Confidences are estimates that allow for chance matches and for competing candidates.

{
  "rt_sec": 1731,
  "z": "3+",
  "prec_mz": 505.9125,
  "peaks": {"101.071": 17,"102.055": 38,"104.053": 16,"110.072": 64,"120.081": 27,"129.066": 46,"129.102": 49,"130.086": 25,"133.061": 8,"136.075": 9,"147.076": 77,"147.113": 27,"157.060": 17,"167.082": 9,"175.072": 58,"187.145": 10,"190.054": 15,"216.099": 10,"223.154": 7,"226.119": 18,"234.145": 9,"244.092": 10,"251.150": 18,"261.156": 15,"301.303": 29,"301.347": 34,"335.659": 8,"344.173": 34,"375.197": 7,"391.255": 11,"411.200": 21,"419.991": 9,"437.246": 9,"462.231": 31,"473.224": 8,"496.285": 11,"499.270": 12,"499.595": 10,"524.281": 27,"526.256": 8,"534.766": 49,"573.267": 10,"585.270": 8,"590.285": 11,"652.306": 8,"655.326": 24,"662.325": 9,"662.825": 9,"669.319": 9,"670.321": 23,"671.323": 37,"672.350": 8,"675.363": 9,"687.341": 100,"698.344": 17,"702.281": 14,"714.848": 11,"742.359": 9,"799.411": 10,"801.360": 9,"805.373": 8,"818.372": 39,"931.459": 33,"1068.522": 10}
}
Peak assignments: 147.113 -> y1 +K, 261.156 -> y2 +N, 375.197 -> y3 +N, 462.231 -> y4 +S, 590.285 -> y5 +Q, 687.341 -> y6 +P, 344.173 -> y6(2+), 818.372 -> y7 +M, 931.459 -> y8 +L, 1068.522 -> y9 +H, 534.766 -> y9(2+), 671.323 -> y12(2+) +SSV, 714.848 -> y13(2+) +S, 175.072 -> b2 +SS, 585.270 -> b6, 698.344 -> b7 +L, 129.102 -> y1-18, 130.086 -> y1-17, 573.267 -> y5-17, 669.319 -> y6-18, 670.321 -> y6-17, 335.659 -> y6-17(2+), 801.360 -> y7-17, 526.256 -> y9-17(2+), 662.325 -> y12-18(2+), 662.825 -> y12-17(2+), 157.060 -> b2-18, 244.092 -> b3-18, 147.076 -> a2, 216.099 -> internal-QS, 223.154 -> internal-HL-28, 226.119 -> internal-PQ, 251.150 -> internal-HL, 411.200 -> internal-SSVH, 437.246 -> internal-SVHL, 101.071 -> Q immonium, 104.053 -> M immonium, 110.072 -> H immonium
ID: SSSSVHLMPQSNNK
Confidence: confident
Mods: none; Elemental formula: C61H102N20O23S; Calculated monoisotopic mass: 1514.7147 Da; Matched intensity: 69%; Bond coverage: 11 of 13; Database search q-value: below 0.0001; From protein: Calcium/calmodulin-dependent protein kinase type II subunit gamma (Camk2g, Q923T9); Organism: Mus musculus; Neutral mass: 1514.716 Da

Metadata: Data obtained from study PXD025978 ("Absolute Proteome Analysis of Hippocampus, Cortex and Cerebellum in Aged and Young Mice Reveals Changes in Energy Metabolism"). Taxonomy: Mus musculus. Sample details: strain: C57BL/10J; extract: SDS lysate, MED FASP LysC and trypsin digest. Digested with trypsin. The instrument was Q Exactive HF, and the fragmentation method was HCD.